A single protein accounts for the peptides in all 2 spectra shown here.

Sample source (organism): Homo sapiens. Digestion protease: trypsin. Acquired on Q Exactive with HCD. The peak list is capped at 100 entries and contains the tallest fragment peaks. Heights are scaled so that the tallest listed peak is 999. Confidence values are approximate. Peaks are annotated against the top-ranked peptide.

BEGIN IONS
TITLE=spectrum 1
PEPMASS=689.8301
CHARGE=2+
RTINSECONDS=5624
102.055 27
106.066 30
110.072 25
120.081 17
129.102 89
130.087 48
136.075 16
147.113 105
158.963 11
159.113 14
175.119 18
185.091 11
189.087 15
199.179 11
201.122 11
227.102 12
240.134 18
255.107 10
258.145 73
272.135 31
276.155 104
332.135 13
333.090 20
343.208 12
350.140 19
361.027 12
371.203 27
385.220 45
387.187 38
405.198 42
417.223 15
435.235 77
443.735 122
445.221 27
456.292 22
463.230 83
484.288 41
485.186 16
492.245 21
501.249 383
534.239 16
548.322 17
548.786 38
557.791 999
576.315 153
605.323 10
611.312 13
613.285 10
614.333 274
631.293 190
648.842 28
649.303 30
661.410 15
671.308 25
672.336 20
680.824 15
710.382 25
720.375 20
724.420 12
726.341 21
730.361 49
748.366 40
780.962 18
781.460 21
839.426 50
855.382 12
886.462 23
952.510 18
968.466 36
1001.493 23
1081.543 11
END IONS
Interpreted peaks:
147.113: y1
276.155: y2
405.198: y3
534.239: y4
631.293: y5
730.361: y6
886.462: y7
443.735: y7++
1001.493: y8
501.249: y8++
557.791: y9++
614.333: y10++
649.303: b5
748.366: b6
129.102: y1-H2O
130.087: y1-NH3
258.145: y2-H2O
387.187: y3-H2O
613.285: y5-H2O
492.245: y8-H2O++
548.786: y9-H2O++
605.323: y10-H2O++
720.375: a6
680.824: precursor-H2O++
227.102: PE internal
272.135: DR internal
371.203: DRV internal
385.220: LDR internal
484.288: LDRV internal
485.186: PEEE internal
102.055: imm(E)
Best match: C(+47.98)LLDRVPEEEK (prob. 90%)

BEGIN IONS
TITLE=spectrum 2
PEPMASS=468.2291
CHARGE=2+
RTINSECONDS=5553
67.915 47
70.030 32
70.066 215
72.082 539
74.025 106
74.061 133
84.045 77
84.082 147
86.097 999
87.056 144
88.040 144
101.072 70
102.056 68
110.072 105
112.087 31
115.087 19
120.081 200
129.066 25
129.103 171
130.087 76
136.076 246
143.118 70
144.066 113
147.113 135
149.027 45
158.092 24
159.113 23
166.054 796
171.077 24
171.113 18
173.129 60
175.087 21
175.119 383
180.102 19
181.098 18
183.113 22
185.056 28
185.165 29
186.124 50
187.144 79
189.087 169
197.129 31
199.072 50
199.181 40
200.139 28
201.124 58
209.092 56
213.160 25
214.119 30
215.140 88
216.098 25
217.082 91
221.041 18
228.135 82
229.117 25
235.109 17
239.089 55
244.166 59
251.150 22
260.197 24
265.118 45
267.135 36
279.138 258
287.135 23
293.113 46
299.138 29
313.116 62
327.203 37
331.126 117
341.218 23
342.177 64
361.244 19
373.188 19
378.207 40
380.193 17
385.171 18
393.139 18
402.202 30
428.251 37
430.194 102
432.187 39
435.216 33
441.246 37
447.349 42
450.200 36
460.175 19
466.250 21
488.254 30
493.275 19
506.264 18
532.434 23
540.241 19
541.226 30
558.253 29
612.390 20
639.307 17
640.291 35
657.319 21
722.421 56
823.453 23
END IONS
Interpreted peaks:
166.054: y1
279.138: y2
378.207: y3
506.264: y4
217.082: b2
331.126: b3
430.194: b4
558.253: b5
657.319: b6
102.056: y1-CH4SO
215.140: y2-CH4SO
488.254: y4-H2O
199.072: b2-H2O
313.116: b3-H2O
540.241: b5-H2O
541.226: b5-NH3
639.307: b6-H2O
640.291: b6-NH3
88.040: a1
189.087: a2
402.202: a4
185.165: VL-CO internal
186.124: NV-CO internal
200.139: VQ-CO internal
213.160: VL internal
214.119: NV internal
216.098: TN internal
228.135: VQ internal
327.203: VQV internal
341.218: QVL internal
342.177: NVQ internal
441.246: NVQV internal
72.082: imm(V)
74.061: imm(T)
84.045: imm(Q-NH3)
86.097: imm(L/I)
87.056: imm(N)
101.072: imm(Q)
Best match: DTNVQVLM(+15.99) (prob. 99%)

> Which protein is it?
Protein arginine N-methyltransferase 5 (PRMT5, O14744).

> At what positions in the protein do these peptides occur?
CLLDRVPEEEK (344-354), DTNVQVLM (355-362).

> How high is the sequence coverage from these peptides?
They cover 19 of 637 residues (3%).